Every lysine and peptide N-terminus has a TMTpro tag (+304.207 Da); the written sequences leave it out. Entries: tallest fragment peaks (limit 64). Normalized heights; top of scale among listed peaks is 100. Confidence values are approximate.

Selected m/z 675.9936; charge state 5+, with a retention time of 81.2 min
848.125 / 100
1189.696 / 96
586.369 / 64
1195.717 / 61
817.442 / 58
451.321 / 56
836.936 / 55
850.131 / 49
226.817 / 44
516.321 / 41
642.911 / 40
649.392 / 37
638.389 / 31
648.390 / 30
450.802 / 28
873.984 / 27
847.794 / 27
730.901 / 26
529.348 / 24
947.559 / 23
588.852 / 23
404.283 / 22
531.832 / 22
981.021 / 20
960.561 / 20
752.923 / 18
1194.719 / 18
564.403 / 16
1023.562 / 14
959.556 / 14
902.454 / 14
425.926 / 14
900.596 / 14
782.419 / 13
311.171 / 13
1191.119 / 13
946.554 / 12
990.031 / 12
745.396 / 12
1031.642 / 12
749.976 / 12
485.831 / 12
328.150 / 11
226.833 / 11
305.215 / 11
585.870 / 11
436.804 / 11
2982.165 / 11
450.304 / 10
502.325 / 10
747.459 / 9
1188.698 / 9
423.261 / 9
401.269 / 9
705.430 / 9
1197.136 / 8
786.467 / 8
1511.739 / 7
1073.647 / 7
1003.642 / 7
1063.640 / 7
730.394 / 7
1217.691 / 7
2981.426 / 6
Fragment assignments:
305.215  whole tag
451.321  y1
485.831  y3^2
529.348  y4^2
531.832  b4^2
586.369  y5^2
588.852  b5^2
638.389  b6^2
642.911  y6^2
749.976  y8^2
752.923  b8^2
817.442  b9^2
873.984  b10^2
981.021  b12-H2O^2
990.031  b12^2
Proposed peptides: {"PNNKNVNDELMTLLNSSKK": "99%"}
PTMs: only the fixed ones
Calculated mass: 3374.9338 Da
Protein match: Iron-containing redox enzyme family protein (Bd2464, Q6MKD5)
Taxon: Bdellovibrio bacteriovorus
Order not fixed by the main ion series: P1-K4, N7-D8, S17-K18

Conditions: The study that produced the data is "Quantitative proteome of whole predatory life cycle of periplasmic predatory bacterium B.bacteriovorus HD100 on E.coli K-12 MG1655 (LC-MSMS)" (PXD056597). The sample derives from Bdellovibrio bacteriovorus HD100. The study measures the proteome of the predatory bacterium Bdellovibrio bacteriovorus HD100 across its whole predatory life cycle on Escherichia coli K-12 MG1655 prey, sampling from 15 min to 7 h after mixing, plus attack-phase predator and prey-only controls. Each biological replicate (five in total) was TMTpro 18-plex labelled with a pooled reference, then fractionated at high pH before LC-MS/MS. Digested with trypsin. Which instrument? Orbitrap Fusion Lumos.